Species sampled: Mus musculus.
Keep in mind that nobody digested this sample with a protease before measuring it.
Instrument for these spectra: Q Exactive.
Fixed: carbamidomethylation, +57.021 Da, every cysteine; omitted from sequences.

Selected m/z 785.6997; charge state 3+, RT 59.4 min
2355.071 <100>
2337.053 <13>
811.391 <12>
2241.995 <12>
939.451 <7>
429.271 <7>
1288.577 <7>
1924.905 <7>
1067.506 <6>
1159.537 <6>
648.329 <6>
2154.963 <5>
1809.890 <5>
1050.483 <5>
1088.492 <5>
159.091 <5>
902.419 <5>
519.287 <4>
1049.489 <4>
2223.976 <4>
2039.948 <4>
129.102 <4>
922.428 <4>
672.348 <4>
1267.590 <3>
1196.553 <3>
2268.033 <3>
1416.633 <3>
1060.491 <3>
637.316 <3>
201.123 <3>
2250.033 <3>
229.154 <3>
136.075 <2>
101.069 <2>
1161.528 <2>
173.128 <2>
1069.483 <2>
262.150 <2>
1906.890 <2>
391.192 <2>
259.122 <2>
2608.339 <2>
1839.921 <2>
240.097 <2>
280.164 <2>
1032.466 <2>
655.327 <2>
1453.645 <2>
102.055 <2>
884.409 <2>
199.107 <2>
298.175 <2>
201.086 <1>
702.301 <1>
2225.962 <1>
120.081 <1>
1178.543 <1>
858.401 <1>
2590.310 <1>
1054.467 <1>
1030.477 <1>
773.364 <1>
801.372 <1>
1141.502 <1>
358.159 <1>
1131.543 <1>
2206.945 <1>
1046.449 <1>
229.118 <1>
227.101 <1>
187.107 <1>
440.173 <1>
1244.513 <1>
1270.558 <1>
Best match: LSDDDRVTWAEQQYEKERS - 99%
Modifications: none; Precursor error: -0.1 ppm; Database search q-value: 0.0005
Identified fragments:
- p, 2355.071
- y6, 811.391
- y18, 2241.995
- y7, 939.451
- b11, 1288.577
- y15, 1924.905
- y8, 1067.506
- b10, 1159.537
- y5, 648.329
- y17, 2154.963
- y14, 1809.890
- y8-NH3, 1050.483
- b9, 1088.492
- imm(W), 159.091
- b8, 902.419
- y4, 519.287
- y8-H2O, 1049.489
- y18-H2O, 2223.976
- y16, 2039.948
- y7-NH3, 922.428
- y10, 1267.590
- y9, 1196.553
- b12, 1416.633
- b2, 201.123
- b18, 2250.033
- imm(Y), 136.075
- a2, 173.128
- y2, 262.150
- y15-H2O, 1906.890
- y3, 391.192
- imm(E), 102.055
- b8-H2O, 884.409
- int. AE, 201.086
- b6, 702.301
- y9-H2O, 1178.543
- b7, 801.372
- a10, 1131.543
- b11-H2O, 1270.558